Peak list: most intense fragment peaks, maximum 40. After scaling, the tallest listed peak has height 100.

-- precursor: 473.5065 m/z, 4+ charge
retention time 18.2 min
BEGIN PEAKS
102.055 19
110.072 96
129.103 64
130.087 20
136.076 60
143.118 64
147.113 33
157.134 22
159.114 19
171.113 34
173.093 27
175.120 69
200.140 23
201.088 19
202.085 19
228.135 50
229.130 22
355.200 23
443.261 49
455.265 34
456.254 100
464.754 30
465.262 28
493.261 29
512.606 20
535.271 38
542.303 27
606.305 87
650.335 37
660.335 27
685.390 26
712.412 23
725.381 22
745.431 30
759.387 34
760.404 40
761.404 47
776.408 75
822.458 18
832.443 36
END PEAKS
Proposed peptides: no confident match

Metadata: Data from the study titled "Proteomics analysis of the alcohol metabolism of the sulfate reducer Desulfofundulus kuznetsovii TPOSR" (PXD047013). Organism of origin: Desulfofundulus sp. TPOSR. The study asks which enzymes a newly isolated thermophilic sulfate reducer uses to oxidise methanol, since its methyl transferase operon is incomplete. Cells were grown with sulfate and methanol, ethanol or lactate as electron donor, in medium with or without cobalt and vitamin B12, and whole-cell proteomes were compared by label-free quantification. Digestion was done with trypsin. Instrument: Orbitrap Exploris 480, HCD.